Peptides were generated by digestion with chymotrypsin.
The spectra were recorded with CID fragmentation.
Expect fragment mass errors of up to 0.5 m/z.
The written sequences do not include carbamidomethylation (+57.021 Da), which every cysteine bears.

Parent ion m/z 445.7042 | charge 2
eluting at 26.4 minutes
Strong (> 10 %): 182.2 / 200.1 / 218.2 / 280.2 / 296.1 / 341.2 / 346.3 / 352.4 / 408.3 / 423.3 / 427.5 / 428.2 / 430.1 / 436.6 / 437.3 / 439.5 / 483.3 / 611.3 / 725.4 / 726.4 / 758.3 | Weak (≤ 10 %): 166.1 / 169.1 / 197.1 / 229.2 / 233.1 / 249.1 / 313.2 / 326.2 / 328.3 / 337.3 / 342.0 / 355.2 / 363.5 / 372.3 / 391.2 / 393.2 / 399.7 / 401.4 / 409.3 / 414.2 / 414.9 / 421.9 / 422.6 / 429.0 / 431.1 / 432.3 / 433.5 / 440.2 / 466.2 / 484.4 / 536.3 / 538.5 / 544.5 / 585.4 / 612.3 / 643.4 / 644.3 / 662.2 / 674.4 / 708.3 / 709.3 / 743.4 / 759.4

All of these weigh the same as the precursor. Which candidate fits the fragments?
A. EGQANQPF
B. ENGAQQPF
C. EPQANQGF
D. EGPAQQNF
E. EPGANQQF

Chosen: D (EGPAQQNF).

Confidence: secure, 99%
Explained peaks: 166.1 -> y1 | 169.1 -> b2-18 | 280.2 -> y2 | 337.3 -> b4-18 | 355.2 -> b4 | 391.2 -> y3-17 | 408.3 -> y3 | 409.3 -> y3 13C | 436.6 -> parent-18^2 | 466.2 -> b5-17 | 483.3 -> b5 | 484.4 -> b5 13C | 536.3 -> y4 | 611.3 -> b6 | 612.3 -> b6 13C | 708.3 -> b7-17 | 725.4 -> b7 | 743.4 -> y7-18